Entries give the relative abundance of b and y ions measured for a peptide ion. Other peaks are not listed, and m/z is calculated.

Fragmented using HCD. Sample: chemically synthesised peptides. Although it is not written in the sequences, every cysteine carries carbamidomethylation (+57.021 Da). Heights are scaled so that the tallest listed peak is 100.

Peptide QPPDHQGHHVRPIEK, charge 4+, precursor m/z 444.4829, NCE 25
m/z: 147.113 rel_int: 8.4 annotation: y1,
m/z: 439.764 rel_int: 14.6 annotation: y7++,
m/z: 446.578 rel_int: 28.2 annotation: y11+++,
m/z: 484.920 rel_int: 9.9 annotation: y12+++,
m/z: 517.271 rel_int: 100.0 annotation: y13+++,
m/z: 536.804 rel_int: 7.9 annotation: y9++,
m/z: 543.606 rel_int: 7.3 annotation: b14+++,
m/z: 549.622 rel_int: 11.0 annotation: y14+++,
m/z: 600.833 rel_int: 5.4 annotation: y10++,
m/z: 669.363 rel_int: 7.6 annotation: y11++

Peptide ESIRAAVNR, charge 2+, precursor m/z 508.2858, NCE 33
m/z: 175.119 rel_int: 70.8 annotation: y1,
m/z: 217.082 rel_int: 8.7 annotation: b2,
m/z: 289.162 rel_int: 34.4 annotation: y2,
m/z: 343.706 rel_int: 4.4 annotation: y6++,
m/z: 388.230 rel_int: 37.3 annotation: y3,
m/z: 400.248 rel_int: 7.8 annotation: y7++,
m/z: 443.764 rel_int: 73.5 annotation: y8++,
m/z: 459.267 rel_int: 100.0 annotation: y4,
m/z: 486.267 rel_int: 15.7 annotation: b4,
m/z: 530.305 rel_int: 62.0 annotation: y5,
m/z: 557.304 rel_int: 3.5 annotation: b5,
m/z: 628.341 rel_int: 17.6 annotation: b6,
m/z: 727.410 rel_int: 26.1 annotation: b7,
m/z: 841.453 rel_int: 40.0 annotation: b8

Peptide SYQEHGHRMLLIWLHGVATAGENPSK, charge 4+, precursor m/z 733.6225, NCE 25
m/z: 147.113 rel_int: 1.3 annotation: y1,
m/z: 234.145 rel_int: 0.5 annotation: y2,
m/z: 331.198 rel_int: 1.0 annotation: y3,
m/z: 584.291 rel_int: 1.2 annotation: y12++,
m/z: 631.305 rel_int: 1.3 annotation: y6,
m/z: 634.658 rel_int: 1.2 annotation: b15+++,
m/z: 653.665 rel_int: 2.1 annotation: b16+++,
m/z: 676.830 rel_int: 0.8 annotation: b11++,
m/z: 686.688 rel_int: 1.6 annotation: b17+++,
m/z: 702.342 rel_int: 1.6 annotation: y7,
m/z: 710.367 rel_int: 1.8 annotation: b18+++,
m/z: 733.873 rel_int: 100.0 annotation: y14++,
m/z: 763.076 rel_int: 0.7 annotation: y21+++,
m/z: 803.389 rel_int: 1.8 annotation: y8,
m/z: 826.412 rel_int: 1.3 annotation: b13++,
m/z: 851.776 rel_int: 1.1 annotation: y23+++,
m/z: 874.427 rel_int: 2.1 annotation: y9,
m/z: 882.954 rel_int: 1.5 annotation: b14++,
m/z: 894.462 rel_int: 2.3 annotation: y24+++,
m/z: 951.483 rel_int: 0.9 annotation: b15++,
m/z: 973.495 rel_int: 0.9 annotation: y10,
m/z: 979.994 rel_int: 1.0 annotation: b16++,
m/z: 1030.516 rel_int: 1.6 annotation: y11

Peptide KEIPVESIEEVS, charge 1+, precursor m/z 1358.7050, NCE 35
m/z: 205.118 rel_int: 1.7 annotation: y2,
m/z: 258.145 rel_int: 21.5 annotation: b2,
m/z: 334.161 rel_int: 1.5 annotation: y3,
m/z: 371.229 rel_int: 100.0 annotation: b3,
m/z: 468.282 rel_int: 11.1 annotation: b4,
m/z: 567.350 rel_int: 67.9 annotation: b5,
m/z: 696.393 rel_int: 78.4 annotation: b6,
m/z: 783.425 rel_int: 68.8 annotation: b7,
m/z: 896.509 rel_int: 55.2 annotation: b8,
m/z: 988.483 rel_int: 24.6 annotation: y9,
m/z: 1025.551 rel_int: 42.0 annotation: b9,
m/z: 1101.567 rel_int: 5.0 annotation: y10,
m/z: 1154.594 rel_int: 54.2 annotation: b10,
m/z: 1253.662 rel_int: 54.1 annotation: b11

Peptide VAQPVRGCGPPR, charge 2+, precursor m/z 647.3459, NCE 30
m/z: 171.113 rel_int: 33.4 annotation: b2,
m/z: 175.119 rel_int: 100.0 annotation: y1,
m/z: 299.171 rel_int: 79.3 annotation: b3,
m/z: 498.264 rel_int: 75.5 annotation: y9++,
m/z: 562.293 rel_int: 34.1 annotation: y10++,
m/z: 597.812 rel_int: 19.8 annotation: y11++,
m/z: 643.298 rel_int: 89.6 annotation: y6,
m/z: 651.394 rel_int: 30.5 annotation: b6,
m/z: 925.467 rel_int: 85.5 annotation: b9,
m/z: 995.520 rel_int: 19.7 annotation: y9,
m/z: 1119.573 rel_int: 29.9 annotation: b11

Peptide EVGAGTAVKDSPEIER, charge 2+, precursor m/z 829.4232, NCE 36
m/z: 175.119 rel_int: 31.3 annotation: y1,
m/z: 229.118 rel_int: 6.2 annotation: b2,
m/z: 286.140 rel_int: 9.5 annotation: b3,
m/z: 304.162 rel_int: 5.1 annotation: y2,
m/z: 417.246 rel_int: 21.6 annotation: y3,
m/z: 487.251 rel_int: 12.8 annotation: y8++,
m/z: 643.341 rel_int: 23.7 annotation: y5,
m/z: 651.338 rel_int: 15.6 annotation: y12++,
m/z: 686.857 rel_int: 6.6 annotation: y13++,
m/z: 715.368 rel_int: 24.0 annotation: y14++,
m/z: 730.373 rel_int: 98.8 annotation: y6,
m/z: 845.400 rel_int: 57.6 annotation: y7,
m/z: 973.495 rel_int: 100.0 annotation: y8,
m/z: 1072.563 rel_int: 56.6 annotation: y9,
m/z: 1143.600 rel_int: 44.0 annotation: y10,
m/z: 1244.648 rel_int: 8.6 annotation: y11,
m/z: 1301.670 rel_int: 25.6 annotation: y12,
m/z: 1429.728 rel_int: 7.5 annotation: y14

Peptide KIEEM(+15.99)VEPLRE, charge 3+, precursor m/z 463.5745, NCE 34
m/z: 148.060 rel_int: 10.8 annotation: y1,
m/z: 242.186 rel_int: 2.9 annotation: b2,
m/z: 250.639 rel_int: 0.2 annotation: b4++,
m/z: 257.653 rel_int: 9.7 annotation: y4++,
m/z: 304.162 rel_int: 4.6 annotation: y2,
m/z: 324.157 rel_int: 9.0 annotation: b5++,
m/z: 371.229 rel_int: 3.7 annotation: b3,
m/z: 417.246 rel_int: 5.4 annotation: y3,
m/z: 500.271 rel_int: 14.3 annotation: b4,
m/z: 514.298 rel_int: 100.0 annotation: y4,
m/z: 621.332 rel_int: 0.4 annotation: b10++,
m/z: 643.341 rel_int: 9.9 annotation: y5,
m/z: 647.307 rel_int: 15.3 annotation: b5,
m/z: 742.409 rel_int: 3.0 annotation: y6,
m/z: 746.375 rel_int: 9.2 annotation: b6,
m/z: 875.418 rel_int: 0.4 annotation: b7

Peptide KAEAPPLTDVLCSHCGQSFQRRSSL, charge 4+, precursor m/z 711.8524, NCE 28
m/z: 110.071 rel_int: 1.7 annotation: imm. H,
m/z: 132.102 rel_int: 0.7 annotation: y1,
m/z: 200.139 rel_int: 6.3 annotation: b2,
m/z: 249.140 rel_int: 2.2 annotation: b5++,
m/z: 297.666 rel_int: 7.3 annotation: b6++,
m/z: 329.182 rel_int: 5.1 annotation: b3,
m/z: 354.208 rel_int: 2.6 annotation: b7++,
m/z: 400.219 rel_int: 22.2 annotation: b4,
m/z: 404.732 rel_int: 2.4 annotation: b8++,
m/z: 462.245 rel_int: 5.7 annotation: b9++,
m/z: 488.237 rel_int: 2.0 annotation: y12+++,
m/z: 497.272 rel_int: 16.9 annotation: b5,
m/z: 511.779 rel_int: 4.5 annotation: b10++,
m/z: 517.248 rel_int: 3.5 annotation: y13+++,
m/z: 568.322 rel_int: 1.4 annotation: b11++,
m/z: 570.591 rel_int: 9.6 annotation: y14+++,
m/z: 583.307 rel_int: 4.0 annotation: y10++,
m/z: 594.325 rel_int: 1.2 annotation: b6,
m/z: 608.286 rel_int: 9.7 annotation: y15+++,
m/z: 641.309 rel_int: 11.5 annotation: y16+++,
m/z: 648.337 rel_int: 1.0 annotation: b12++,
m/z: 663.323 rel_int: 8.1 annotation: y11++,
m/z: 679.651 rel_int: 2.7 annotation: y17+++,
m/z: 713.334 rel_int: 6.7 annotation: y18+++,
m/z: 731.852 rel_int: 13.6 annotation: y12++,
m/z: 751.028 rel_int: 1.2 annotation: y19+++,
m/z: 760.382 rel_int: 1.4 annotation: b14++,
m/z: 775.368 rel_int: 20.9 annotation: y13++,
m/z: 783.379 rel_int: 10.8 annotation: y20+++,
m/z: 808.456 rel_int: 1.9 annotation: b8,
m/z: 815.730 rel_int: 100.0 annotation: y21+++,
m/z: 839.409 rel_int: 6.1 annotation: y22+++,
m/z: 840.398 rel_int: 4.0 annotation: b15++,
m/z: 855.383 rel_int: 51.7 annotation: y14++,
m/z: 906.103 rel_int: 2.7 annotation: y24+++,
m/z: 911.925 rel_int: 28.3 annotation: y15++,
m/z: 923.483 rel_int: 18.1 annotation: b9,
m/z: 961.460 rel_int: 10.1 annotation: y16++,
m/z: 1018.973 rel_int: 11.3 annotation: y17++,
m/z: 1022.552 rel_int: 8.8 annotation: b10,
m/z: 1069.497 rel_int: 11.8 annotation: y18++,
m/z: 1126.039 rel_int: 2.5 annotation: y19++,
m/z: 1135.636 rel_int: 2.3 annotation: b11,
m/z: 1174.565 rel_int: 9.2 annotation: y20++,
m/z: 1223.092 rel_int: 2.4 annotation: y21++

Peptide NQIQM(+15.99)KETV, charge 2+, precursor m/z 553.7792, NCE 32
m/z: 118.086 rel_int: 14.1 annotation: y1,
m/z: 219.134 rel_int: 31.1 annotation: y2,
m/z: 243.109 rel_int: 100.0 annotation: b2,
m/z: 356.193 rel_int: 22.9 annotation: b3,
m/z: 380.195 rel_int: 2.6 annotation: b6++,
m/z: 432.728 rel_int: 2.0 annotation: y7++,
m/z: 444.716 rel_int: 4.7 annotation: b7++,
m/z: 476.271 rel_int: 19.4 annotation: y4,
m/z: 484.251 rel_int: 3.6 annotation: b4,
m/z: 495.240 rel_int: 3.6 annotation: b8++,
m/z: 623.307 rel_int: 20.5 annotation: y5,
m/z: 631.287 rel_int: 4.7 annotation: b5,
m/z: 751.365 rel_int: 17.6 annotation: y6,
m/z: 759.382 rel_int: 3.5 annotation: b6,
m/z: 864.450 rel_int: 31.0 annotation: y7,
m/z: 888.424 rel_int: 11.6 annotation: b7,
m/z: 989.472 rel_int: 3.6 annotation: b8

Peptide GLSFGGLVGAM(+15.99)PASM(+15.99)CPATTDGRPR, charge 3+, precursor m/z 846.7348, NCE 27
m/z: 171.113 rel_int: 15.2 annotation: b2,
m/z: 175.119 rel_int: 5.1 annotation: y1,
m/z: 258.145 rel_int: 14.8 annotation: b3,
m/z: 272.172 rel_int: 4.5 annotation: y2,
m/z: 462.235 rel_int: 5.7 annotation: b5,
m/z: 485.294 rel_int: 13.2 annotation: y4,
m/z: 519.256 rel_int: 5.1 annotation: b6,
m/z: 600.321 rel_int: 6.6 annotation: y5,
m/z: 682.806 rel_int: 5.0 annotation: y12++,
m/z: 731.409 rel_int: 4.5 annotation: b8,
m/z: 766.851 rel_int: 29.5 annotation: y14++,
m/z: 840.369 rel_int: 24.7 annotation: y15++,
m/z: 875.887 rel_int: 9.0 annotation: y16++,
m/z: 904.398 rel_int: 100.0 annotation: y17++,
m/z: 953.932 rel_int: 68.8 annotation: y18++,
m/z: 1010.474 rel_int: 10.9 annotation: y19++,
m/z: 1038.985 rel_int: 21.8 annotation: y20++,
m/z: 1067.495 rel_int: 60.7 annotation: y21++,
m/z: 1141.030 rel_int: 16.2 annotation: y22++,
m/z: 1184.546 rel_int: 8.3 annotation: y23++